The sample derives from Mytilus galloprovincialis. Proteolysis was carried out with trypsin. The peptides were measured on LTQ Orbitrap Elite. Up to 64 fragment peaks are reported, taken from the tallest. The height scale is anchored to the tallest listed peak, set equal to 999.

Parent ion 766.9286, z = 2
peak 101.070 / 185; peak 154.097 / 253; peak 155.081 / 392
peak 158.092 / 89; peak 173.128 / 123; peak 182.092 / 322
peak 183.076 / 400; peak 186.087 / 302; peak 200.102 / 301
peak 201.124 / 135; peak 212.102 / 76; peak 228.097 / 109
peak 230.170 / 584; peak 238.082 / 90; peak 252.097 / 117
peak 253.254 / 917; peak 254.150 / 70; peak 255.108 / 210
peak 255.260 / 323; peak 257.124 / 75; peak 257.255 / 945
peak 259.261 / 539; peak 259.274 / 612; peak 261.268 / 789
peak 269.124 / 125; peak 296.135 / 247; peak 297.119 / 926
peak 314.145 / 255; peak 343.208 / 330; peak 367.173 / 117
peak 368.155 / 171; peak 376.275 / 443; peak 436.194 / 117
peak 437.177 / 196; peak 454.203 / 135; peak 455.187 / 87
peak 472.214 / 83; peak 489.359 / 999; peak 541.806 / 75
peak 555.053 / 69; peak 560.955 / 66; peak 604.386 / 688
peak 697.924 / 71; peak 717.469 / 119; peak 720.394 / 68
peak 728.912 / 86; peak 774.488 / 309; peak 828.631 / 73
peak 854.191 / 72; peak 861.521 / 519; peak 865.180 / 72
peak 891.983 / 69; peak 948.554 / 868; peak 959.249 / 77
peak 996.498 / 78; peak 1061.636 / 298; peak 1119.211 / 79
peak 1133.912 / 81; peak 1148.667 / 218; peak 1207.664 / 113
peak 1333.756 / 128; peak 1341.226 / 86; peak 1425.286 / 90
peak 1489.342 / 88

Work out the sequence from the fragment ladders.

The precursor, m/z 766.9286 with charge state 2+, has neutral mass 1531.843 Da.

We read the y series from the C-terminus, starting from water plus a proton (19.018):
y1 376.275: +357.257 = K(+229.16)
y2 489.359: +113.084 = L/I
y3 604.386: +115.027 = D
y4 717.469: +113.083 = L/I
y5 774.488: +57.019 = G
y6 861.521: +87.033 = S
y7 948.554: +87.033 = S
y8 1061.636: +113.082 = L/I
y9 1148.667: +87.031 = S
y11 1333.756: +185.089 = a mass that would fit A + N, or G + Q
Step from the last y ion to MH+: 199.09 = a mass that would fit A + Q

The b ladder begins at 1.007 (a proton) and is read from the N-terminus:
b2 200.102: +199.095 = a mass that would fit A + Q
b3 314.145: +114.043 = N
b5 472.214: +158.069 = a mass that would fit A + S, or G + T

Given the precursor mass, the b ion at 314.145 and the y ion at 1148.667 break bonds that are 71.05 apart: A

What the steps support is [199.095 Da]NASLSSGLDLK(+229.16); they leave the rest open. Any L could be I.

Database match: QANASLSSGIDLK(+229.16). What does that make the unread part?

Gap 199.095 -> QA (199.096)
The peptide's calculated mass is 1531.841 Da.

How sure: 99%
Fragment annotation: a1 101.07; internal AN-CO 158.09; internal SL-CO 173.13; b2-H2O 182.09; b2-NH3 183.08; internal AN 186.09; b2 200.10; internal SL 201.12; whole tag 230.17; internal ANA 257.12; b3-H2O 296.14; b3-NH3 297.12; b3 314.15; b4-H2O 367.17; b4-NH3 368.16; y1 376.28; b5-H2O 454.20; b5-NH3 455.19; b5 472.21; y2 489.36; y3 604.39; y4 717.47; y5 774.49; y6 861.52; y7 948.55; y8 1061.64; y9 1148.67; y11 1333.76